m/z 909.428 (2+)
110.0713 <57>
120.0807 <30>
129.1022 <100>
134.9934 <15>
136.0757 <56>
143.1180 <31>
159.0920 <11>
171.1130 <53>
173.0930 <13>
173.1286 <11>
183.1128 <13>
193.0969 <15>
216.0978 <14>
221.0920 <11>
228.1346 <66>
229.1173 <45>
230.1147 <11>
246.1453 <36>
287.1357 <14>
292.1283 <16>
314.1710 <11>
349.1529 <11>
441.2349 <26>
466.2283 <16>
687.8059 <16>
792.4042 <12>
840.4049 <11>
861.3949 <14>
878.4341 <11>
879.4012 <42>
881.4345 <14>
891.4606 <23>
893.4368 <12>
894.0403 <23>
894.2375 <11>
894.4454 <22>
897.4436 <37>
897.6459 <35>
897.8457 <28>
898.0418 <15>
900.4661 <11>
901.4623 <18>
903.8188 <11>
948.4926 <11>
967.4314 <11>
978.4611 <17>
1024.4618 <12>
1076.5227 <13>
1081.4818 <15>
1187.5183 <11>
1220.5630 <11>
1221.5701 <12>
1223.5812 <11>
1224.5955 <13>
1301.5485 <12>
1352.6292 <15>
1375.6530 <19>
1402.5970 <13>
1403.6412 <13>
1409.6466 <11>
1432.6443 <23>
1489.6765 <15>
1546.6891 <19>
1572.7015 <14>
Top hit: VATGGPDNQVHFEGYQV
Probability: 99%
Modifications: none
Elemental formula: C80H116N22O27
Theoretical neutral mass: 1816.8380 Da
Share of listed intensity explained: 49%
Source protein: Nuclear protein localization protein 4 homolog (NPLOC4, Q8TAT6)
Protein's organism: Homo sapiens
Precursor neutral mass: 1816.841 Da
Order taken from the database: V1-A2, P6-D7, N8-Q9, Q16-V17
Peak assignments: 246.1453 -> y2; 466.2283 -> y4; 879.4012 -> y7; 978.4611 -> y8; 1220.5630 -> y10; 1432.6443 -> y12; 1489.6765 -> y13; 1546.6891 -> y14; 171.1130 -> b2; 1076.5227 -> b11; 1223.5812 -> b12; 1352.6292 -> b13; 1409.6466 -> b14; 1572.7015 -> b15; 228.1346 -> y2-H2O; 229.1173 -> y2-NH3; 861.3949 -> y7-H2O; 143.1180 -> a2; 216.0978 -> int TGG; 230.1147 -> int ATG; 287.1357 -> int ATGG; 349.1529 -> int GYQ; 110.0713 -> immonium H; 120.0807 -> immonium F; 136.0757 -> immonium Y; 1221.5701 -> y10 isotope

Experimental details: Organisms in this study: Escherichia coli and Homo sapiens. The sample: strain: A549; material: cells. No protease was used to prepare these peptides. The spectra come from Orbitrap Exploris 480, and fragmentation was by HCD.